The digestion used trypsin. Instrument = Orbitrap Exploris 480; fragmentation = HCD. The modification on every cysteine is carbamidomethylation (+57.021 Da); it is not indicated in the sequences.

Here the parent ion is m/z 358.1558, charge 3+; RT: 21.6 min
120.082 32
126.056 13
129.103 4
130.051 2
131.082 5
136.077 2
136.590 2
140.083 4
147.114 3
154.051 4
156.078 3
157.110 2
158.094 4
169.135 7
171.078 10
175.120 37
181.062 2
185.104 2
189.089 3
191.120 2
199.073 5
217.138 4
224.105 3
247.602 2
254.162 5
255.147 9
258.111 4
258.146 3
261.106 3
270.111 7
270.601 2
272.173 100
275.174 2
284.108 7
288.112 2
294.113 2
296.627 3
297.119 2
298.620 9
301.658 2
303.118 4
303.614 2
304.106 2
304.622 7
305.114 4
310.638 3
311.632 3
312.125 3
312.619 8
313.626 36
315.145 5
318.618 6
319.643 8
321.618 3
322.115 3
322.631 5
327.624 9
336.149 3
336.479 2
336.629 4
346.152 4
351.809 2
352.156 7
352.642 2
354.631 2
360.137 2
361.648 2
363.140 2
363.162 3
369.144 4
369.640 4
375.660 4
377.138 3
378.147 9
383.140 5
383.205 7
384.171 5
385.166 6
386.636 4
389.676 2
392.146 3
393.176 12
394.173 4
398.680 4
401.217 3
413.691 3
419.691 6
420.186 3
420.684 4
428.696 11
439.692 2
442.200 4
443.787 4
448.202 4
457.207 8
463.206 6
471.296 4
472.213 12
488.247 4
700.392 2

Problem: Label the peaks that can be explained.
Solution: 272.173: y2+; 175.120: y1+; 472.213: y9++; 428.696: y8++; 255.147: y2-NH3+; 352.156: precursor-H2O+++; 383.205: y3-H2O+; 270.111: internal GPD; 463.206: y9-H2O++; 419.691: y8-H2O++; 199.073: b2-H2O+; 315.145: y9+++; 254.162: y2-H2O+; 158.094: y1-NH3+; 189.089: a2+; 420.186: y8-NH3++; 401.217: y3+; 136.590: y2++; 157.110: y1-H2O+

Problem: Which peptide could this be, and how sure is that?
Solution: ESGPDGEEPR 95%